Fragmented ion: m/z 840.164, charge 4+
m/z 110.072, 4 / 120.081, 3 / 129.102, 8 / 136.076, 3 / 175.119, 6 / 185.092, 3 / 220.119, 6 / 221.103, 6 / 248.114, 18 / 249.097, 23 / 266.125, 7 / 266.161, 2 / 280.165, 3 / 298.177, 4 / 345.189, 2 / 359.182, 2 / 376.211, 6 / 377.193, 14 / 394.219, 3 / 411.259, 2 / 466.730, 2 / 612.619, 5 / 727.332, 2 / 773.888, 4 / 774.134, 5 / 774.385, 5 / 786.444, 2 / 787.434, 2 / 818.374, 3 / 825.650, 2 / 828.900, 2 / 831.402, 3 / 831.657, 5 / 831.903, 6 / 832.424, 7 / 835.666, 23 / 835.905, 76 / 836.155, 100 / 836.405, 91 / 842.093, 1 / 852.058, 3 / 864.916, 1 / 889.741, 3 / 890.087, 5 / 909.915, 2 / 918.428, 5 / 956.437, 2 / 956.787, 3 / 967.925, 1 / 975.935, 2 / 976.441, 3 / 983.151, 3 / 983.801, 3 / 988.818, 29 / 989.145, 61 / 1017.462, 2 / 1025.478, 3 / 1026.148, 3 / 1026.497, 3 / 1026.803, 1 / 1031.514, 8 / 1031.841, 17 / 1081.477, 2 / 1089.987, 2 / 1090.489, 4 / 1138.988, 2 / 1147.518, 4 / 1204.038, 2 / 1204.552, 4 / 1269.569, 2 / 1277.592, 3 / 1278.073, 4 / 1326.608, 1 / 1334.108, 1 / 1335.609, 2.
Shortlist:
- QHKPSIIFIDEVDSLC(+57.02)GSRNENESEAARR (prob. 0.99)
Modified residues: carbamidomethylation on C16
Intensity explained: 86%
Bond coverage: 14 of 28
Protein's organism: Homo sapiens
Order not fixed by the main ion series: Q1-H2, P4-I6, S14-L15, C16-E21, N22-E23, S24-R28
Assignments:
110.07	imm H
120.08	imm F
175.12	y1+
185.09	internal PS
248.11	b2-H2O+
249.10	b2-NH3+
266.13	b2+
266.16	internal HK
280.17	internal PSI-H2O
298.18	internal PSI
345.19	y6++
376.21	b3-H2O+
377.19	b3-NH3+
394.22	b3+
411.26	internal PSII
466.73	y8++
612.62	y16+++
773.89	y27++++
774.13	y27++++ isotope
774.39	y27++++ 2nd isotope
787.43	b7-NH3+
818.37	y14++
835.67	prec-H2O++++
835.91	prec-NH3++++
836.16	prec-NH3++++ isotope
836.41	prec-NH3++++ 2nd isotope
852.06	y22+++
889.74	y23+++
909.92	y16-NH3++
918.43	y16++
975.94	y17++
976.44	y17++ isotope
988.82	y26+++
989.15	y26+++ isotope
1025.48	y18++
1031.51	y27+++
1031.84	y27+++ isotope
1081.48	y19-NH3++
1089.99	y19++
1090.49	y19++ isotope
1138.99	y20-NH3++
1147.52	y20++
1204.04	y21++
1277.59	y22++
1326.61	b23-NH3++
1334.11	y23++

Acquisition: The biological source of the sample is Homo sapiens. Conditions of this sample: extract: whole proteome; method: triplex SILAC (light/medium/heavy), basic reversed-phase fractionation, Q Exactive; silac mix: light DMSO, medium lenalidomide 1 uM, heavy lenalidomide 10 uM; fraction: 08. The sample was digested using trypsin. Fragmented by HCD.